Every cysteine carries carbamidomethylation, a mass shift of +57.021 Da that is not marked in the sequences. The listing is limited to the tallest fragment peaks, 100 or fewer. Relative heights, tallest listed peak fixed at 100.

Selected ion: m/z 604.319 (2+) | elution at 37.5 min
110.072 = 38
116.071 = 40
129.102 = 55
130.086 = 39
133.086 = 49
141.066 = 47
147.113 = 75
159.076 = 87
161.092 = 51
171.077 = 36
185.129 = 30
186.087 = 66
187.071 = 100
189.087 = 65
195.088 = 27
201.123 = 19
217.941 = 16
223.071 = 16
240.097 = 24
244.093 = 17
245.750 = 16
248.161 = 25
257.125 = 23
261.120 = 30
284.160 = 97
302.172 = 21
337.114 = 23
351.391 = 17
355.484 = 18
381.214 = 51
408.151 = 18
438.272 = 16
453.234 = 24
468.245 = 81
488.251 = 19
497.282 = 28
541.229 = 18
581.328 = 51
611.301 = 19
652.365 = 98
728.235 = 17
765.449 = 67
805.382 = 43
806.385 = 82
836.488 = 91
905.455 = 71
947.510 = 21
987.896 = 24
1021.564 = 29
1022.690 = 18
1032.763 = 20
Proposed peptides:
#1 GEGQALALSYAK 0.99
Backbone bonds with an ion: 9 of 11
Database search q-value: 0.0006
Neutral mass: 1206.623 Da
Order not shown by the fragments: G1-E2, Y10-A11
Explained peaks: 147.113 [y1]; 381.214 [y3]; 468.245 [y4]; 581.328 [y5]; 652.365 [y6]; 765.449 [y7]; 836.488 [y8]; 1021.564 [y10]; 187.071 [b2]; 244.093 [b3]; 129.102 [y1-H2O]; 130.086 [y1-NH3]; 201.123 [y2-NH3]; 159.076 [a2]; 257.125 [int(GQA)]

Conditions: The digest was prepared with trypsin. Fragmentation: HCD; instrument: Q Exactive.